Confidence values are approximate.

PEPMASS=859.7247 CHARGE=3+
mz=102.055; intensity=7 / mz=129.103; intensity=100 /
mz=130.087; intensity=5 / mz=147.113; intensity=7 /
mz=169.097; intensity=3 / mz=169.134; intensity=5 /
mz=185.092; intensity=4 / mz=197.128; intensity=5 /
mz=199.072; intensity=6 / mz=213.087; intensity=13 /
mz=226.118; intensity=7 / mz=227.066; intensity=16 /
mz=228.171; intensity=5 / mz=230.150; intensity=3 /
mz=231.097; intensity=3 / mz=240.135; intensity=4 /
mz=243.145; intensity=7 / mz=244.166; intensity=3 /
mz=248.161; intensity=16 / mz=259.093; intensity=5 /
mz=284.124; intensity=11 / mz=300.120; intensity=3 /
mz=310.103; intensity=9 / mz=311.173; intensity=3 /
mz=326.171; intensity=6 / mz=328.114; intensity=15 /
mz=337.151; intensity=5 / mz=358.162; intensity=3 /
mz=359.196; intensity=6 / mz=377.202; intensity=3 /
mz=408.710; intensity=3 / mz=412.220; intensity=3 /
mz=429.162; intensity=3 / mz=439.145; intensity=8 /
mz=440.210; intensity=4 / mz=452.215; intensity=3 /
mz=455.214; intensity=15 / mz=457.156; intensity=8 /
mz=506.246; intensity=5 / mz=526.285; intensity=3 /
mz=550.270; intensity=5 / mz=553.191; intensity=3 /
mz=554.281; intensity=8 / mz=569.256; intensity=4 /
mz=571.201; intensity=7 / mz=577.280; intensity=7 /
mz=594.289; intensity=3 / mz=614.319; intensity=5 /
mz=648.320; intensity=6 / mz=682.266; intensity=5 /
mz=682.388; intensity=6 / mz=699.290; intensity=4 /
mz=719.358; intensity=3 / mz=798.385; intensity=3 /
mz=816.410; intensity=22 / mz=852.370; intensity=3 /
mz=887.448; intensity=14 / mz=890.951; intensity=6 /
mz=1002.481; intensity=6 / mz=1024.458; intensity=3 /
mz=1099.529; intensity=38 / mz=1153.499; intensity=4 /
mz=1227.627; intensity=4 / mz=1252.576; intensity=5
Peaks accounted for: 102.055 imm(E), 129.103 y1-18, 130.087 y1-17, 147.113 y1, 169.097 internal AP, 169.134 internal PV-28, 185.092 internal PD-28, 197.128 internal PV, 213.087 internal PD, 227.066 b2-98, 228.171 internal VK, 230.150 y2-18, 231.097 internal TE, 240.135 internal APA, 243.145 internal NK, 248.161 y2, 259.093 internal EE, 284.124 internal PDA, 311.173 internal APAA, 326.171 internal PVE, 328.114 b3-98, 358.162 internal VEE, 359.196 y3-18, 377.202 y3, 408.710 y8^2, 412.220 internal KPDA, 452.215 internal PDAPA, 455.214 internal PVEE, 457.156 b4-98, 506.246 y4, 550.270 y11^2, 554.281 internal PVEEV, 569.256 internal PAAAEE, 571.201 b5-98, 577.280 y5, 614.319 y12^2, 648.320 y6, 699.290 b6-98, 719.358 y7, 816.410 y8, 887.448 y9, 890.951 y17^2, 1002.481 y10, 1024.458 b9-98, 1099.529 y11, 1153.499 b10-98, 1227.627 y12, 1252.576 b11-98
Best hit: (ac)-S(ph)DTENKPVEEVKPDAPAAAEETK
P(correct): 60%
Runners-up: (ac)-SDT(ph)ENKPVEEVKPDAPAAAEETK, probability 35%
Species: Neurospora crassa
Precursor neutral mass: 2576.152 Da

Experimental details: The sample was prepared from Neurospora crassa. The sample: strain: FGSC 2489; genotype: wild type; medium: Vogel's salts, pre-grown on 2% sucrose; treatment: cellobiose; dose: 0.5%; time: 2 minute; extract: IMAC phosphopeptide enrichment. The peptides come from proteins digested with trypsin. Acquisition was done on Q Exactive.